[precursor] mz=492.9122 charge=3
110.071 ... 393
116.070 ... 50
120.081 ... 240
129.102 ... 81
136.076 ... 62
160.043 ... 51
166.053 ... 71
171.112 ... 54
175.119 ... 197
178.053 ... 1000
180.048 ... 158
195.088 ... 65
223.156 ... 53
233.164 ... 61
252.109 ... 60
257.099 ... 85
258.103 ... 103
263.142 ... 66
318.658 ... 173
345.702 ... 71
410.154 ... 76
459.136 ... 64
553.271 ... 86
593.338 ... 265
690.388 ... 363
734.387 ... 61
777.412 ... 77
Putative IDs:
1. GGHSTLM(ox)SPTAFVR [85%]
PTMs: oxidation on M7
Calculated monoisotopic mass: 1475.7191 Da
Precursor mass error: -2.9 ppm
Share of listed intensity explained: 44%
Bond coverage: 6 of 13
Identified fragments:
y1 +R	175.119
y5	593.338
y6 +P	690.388
y6 2+	345.702
y7 +S	777.412
b3 +GGH	252.109
b6 +STL	553.271
int GH	195.088
Imm-H	110.071
Imm-F	120.081

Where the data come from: Sample details: organism: Mycobacterium smegmatis; material: cell lysate immunoprecipitate; treatment: anti-FLAG pull-down; time: 12 h growth. The proteins had been digested by trypsin. Run on orbitrap, fragmented with HCD.